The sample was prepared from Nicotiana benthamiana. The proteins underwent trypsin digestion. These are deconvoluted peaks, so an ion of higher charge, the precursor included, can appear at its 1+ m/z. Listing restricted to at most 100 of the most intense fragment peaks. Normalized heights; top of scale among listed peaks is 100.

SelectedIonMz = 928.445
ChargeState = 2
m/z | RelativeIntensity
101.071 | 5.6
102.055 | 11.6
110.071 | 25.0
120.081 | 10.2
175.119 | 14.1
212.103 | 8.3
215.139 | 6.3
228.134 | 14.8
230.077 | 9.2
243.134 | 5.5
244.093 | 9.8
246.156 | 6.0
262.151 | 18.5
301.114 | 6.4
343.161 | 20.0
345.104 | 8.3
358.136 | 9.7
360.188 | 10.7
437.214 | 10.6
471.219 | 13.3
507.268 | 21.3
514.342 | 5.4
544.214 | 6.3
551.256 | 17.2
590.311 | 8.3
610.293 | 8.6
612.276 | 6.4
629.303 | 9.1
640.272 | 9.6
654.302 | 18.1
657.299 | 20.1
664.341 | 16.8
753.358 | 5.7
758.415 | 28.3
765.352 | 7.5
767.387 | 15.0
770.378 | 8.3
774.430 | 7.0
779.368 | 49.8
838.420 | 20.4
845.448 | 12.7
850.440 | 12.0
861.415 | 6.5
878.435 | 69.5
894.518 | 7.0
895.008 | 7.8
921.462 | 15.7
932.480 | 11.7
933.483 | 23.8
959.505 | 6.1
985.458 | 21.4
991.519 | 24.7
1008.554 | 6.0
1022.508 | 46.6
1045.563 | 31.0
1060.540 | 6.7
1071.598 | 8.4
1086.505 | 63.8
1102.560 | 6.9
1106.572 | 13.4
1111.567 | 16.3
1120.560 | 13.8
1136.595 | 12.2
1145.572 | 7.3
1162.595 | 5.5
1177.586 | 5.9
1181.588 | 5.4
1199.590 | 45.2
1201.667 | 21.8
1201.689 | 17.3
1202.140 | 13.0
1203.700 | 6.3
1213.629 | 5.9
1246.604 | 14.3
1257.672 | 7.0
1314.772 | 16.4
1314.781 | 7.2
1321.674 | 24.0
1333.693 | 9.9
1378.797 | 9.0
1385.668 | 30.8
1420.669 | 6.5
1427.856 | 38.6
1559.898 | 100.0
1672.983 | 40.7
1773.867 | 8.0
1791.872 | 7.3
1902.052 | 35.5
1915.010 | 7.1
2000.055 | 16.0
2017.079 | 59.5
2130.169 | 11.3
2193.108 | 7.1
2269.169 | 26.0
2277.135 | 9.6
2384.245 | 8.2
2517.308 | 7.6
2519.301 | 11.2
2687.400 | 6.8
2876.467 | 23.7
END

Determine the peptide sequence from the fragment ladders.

The precursor has m/z 928.445 and charge 2+, which gives a neutral mass of 1854.875 Da.

The y ions, taken from the C-terminus, build up from water plus a proton (19.018):
y1 175.119: +156.101 = R
y2 246.156: +71.037 = A
y(n) 507.268: +261.112 = maybe F + N; order not shown
y(n) 654.302: +147.034 = M(+15.99)
y(n) 767.387: +113.085 = L/I
y(n) 838.420: +71.033 = A
y(n) 985.458: +147.038 = M(+15.99)
y(n) 1086.505: +101.047 = T
y(n) 1199.590: +113.085 = L/I
y(n) 1385.668: +186.078 = W
Subtracting the last y ion from MH+: 470.21 = a gap of unknown composition

b ions, from the N-terminus, starting at a proton (1.007):
b2 228.134: +227.127 = maybe A + R, or L/I + N, or Q + V; order not shown
b3 343.161: +115.027 = D
b4 471.219: +128.058 = Q
b5 657.299: +186.080 = W
b6 770.378: +113.079 = L/I

Combined: [gap 227.127]DQWLTM[Oxidation]ALM[Oxidation][gap 261.112]AR. These steps give only the mass of each gap. L stands for leucine or isoleucine, which have the same mass.

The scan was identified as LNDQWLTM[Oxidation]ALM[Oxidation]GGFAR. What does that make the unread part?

- LN: calculated 227.127, observed 227.127
- GGF: calculated 261.111, observed 261.112
Its calculated mass is 1854.876 Da, and the precursor gives 1854.875.

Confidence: almost certain, 99%
Annotation: 101.071 [imm(Q)]; 120.081 [imm(F)]; 175.119 [y1]; 228.134 [b2]; 246.156 [y2]; 343.161 [b3]; 358.136 [internal NDQ]; 471.219 [b4]; 507.268 [y5]; 544.214 [internal NDQW]; 629.303 [a5]; 640.272 [b5-NH3]; 654.302 [y6]; 657.299 [b5]; 753.358 [b6-NH3]; 767.387 [y7]; 770.378 [b6]; 774.430 [y8-CH4SO]; 838.420 [y8]; 921.462 [y9-CH4SO]; 985.458 [y9]; 1022.508 [y10-CH4SO]; 1086.505 [y10]; 1181.588 [y11-H2O]; 1199.590 [y11]; 1321.674 [y12-CH4SO]; 1385.668 [y12]